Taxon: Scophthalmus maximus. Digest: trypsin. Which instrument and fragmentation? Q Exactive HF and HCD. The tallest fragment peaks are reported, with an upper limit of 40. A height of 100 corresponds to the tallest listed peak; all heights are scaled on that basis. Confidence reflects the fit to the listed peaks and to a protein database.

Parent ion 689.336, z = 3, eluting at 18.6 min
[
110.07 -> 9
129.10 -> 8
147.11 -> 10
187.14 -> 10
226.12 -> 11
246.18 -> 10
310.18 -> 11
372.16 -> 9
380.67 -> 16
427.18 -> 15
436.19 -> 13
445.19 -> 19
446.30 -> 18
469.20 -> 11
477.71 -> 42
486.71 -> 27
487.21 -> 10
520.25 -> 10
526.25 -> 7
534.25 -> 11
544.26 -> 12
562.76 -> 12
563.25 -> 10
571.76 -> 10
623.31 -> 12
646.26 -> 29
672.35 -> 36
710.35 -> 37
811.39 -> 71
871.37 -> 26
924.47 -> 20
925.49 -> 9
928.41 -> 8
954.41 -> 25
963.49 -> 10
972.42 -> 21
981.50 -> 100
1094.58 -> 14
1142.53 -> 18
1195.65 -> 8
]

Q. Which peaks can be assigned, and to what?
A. y_1 at 147.11; y_2 at 310.18; y_5 at 623.31; y_6 at 710.35; y_7 at 811.39; y_8 at 924.47; y_9 at 981.50; y_10 at 1094.58; y_11 at 1195.65; b_4 at 445.19; b_7 at 646.26; b_8 2+ at 372.16; b_9 at 871.37; b_9 2+ at 436.19; b_10 at 972.42; b_10 2+ at 486.71; b_12 at 1142.53; b_12 2+ at 571.76; y_1-H2O at 129.10; y_9-H2O at 963.49; b_4-H2O at 427.18; b_10-H2O at 954.41; b_10-H2O 2+ at 477.71; b_11-H2O 2+ at 534.25; b_12-H2O 2+ at 562.76; b_12-NH3 2+ at 563.25; internal-PQ at 226.12; imm H at 110.07

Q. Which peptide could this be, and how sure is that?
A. GSYHGGSPQTLGLTSNAQYK [0.99]

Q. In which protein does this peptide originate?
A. Alanine--glyoxylate aminotransferase 2, mitochondrial (F2P81_016129, A0A6A4SKN4), residues 197 to 216; it is shared, with other genes numbering 2.

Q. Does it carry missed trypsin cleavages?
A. No site was missed.